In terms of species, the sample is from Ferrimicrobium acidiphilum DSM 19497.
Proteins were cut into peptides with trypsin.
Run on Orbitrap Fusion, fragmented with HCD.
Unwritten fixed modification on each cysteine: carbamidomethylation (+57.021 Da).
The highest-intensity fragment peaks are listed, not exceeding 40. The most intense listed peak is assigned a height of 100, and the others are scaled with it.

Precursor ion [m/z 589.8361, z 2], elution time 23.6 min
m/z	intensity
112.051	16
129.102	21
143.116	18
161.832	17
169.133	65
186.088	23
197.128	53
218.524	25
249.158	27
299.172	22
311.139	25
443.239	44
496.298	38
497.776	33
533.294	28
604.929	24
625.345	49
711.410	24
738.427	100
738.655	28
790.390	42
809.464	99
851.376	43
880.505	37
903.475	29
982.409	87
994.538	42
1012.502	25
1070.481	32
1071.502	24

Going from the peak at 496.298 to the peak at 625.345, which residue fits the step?
That is a gap of 129.047, so it matches glutamate (E) (residue mass 129.043).

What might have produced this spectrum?
1. LANAAIEHALR (high)

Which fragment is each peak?
299.172 → b3
496.298 → y4
497.776 → y9++
533.294 → y10++
625.345 → y5
738.427 → y6
809.464 → y7
880.505 → y8
994.538 → y9